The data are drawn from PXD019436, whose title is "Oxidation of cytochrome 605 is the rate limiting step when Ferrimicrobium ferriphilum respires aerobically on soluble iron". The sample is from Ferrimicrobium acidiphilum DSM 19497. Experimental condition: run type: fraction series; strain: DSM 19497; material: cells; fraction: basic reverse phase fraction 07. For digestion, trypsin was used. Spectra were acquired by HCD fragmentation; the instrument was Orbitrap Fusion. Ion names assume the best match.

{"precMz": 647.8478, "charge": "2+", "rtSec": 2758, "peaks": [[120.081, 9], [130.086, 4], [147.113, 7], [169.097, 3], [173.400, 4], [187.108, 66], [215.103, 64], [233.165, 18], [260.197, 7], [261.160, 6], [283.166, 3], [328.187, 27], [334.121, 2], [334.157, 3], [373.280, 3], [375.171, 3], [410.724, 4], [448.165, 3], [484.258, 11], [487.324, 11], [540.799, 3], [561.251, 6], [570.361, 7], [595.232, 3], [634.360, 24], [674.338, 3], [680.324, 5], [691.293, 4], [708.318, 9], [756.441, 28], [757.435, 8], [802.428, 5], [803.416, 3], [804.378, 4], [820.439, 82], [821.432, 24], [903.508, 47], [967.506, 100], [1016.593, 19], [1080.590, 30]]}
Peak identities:
147.113	y1 +K
260.197	y2 +L
373.280	y3 +L
487.324	y4 +N
634.360	y5 +M[Oxidation]
820.439	y6 +W
410.724	y6²⁺
967.506	y7 +F
484.258	y7²⁺
1080.590	y8 +I
540.799	y8²⁺
215.103	b2 +DV
328.187	b3 +I
130.086	y1-NH3
570.361	y5-CH4SO
756.441	y6-CH4SO
803.416	y6-NH3
903.508	y7-CH4SO
1016.593	y8-CH4SO
187.108	a2
233.165	int. IF-CO
261.160	int. IF
334.121	int. WM[Oxidation]
334.157	int. FW
375.171	int. M[Oxidation]NL
448.165	int. WM[Oxidation]N
561.251	int. WM[Oxidation]NL
595.232	int. FWM[Oxidation]N
120.081	Imm-F
Putative IDs:
#1 DVIFWM[Oxidation]NLLK	0.99
Mass error: +1.5 ppm
Matched intensity: 89%
Backbone bonds with an ion: 8 of 9
Measured neutral mass: 1293.681 Da
Residues whose order the peaks leave open: D1-V2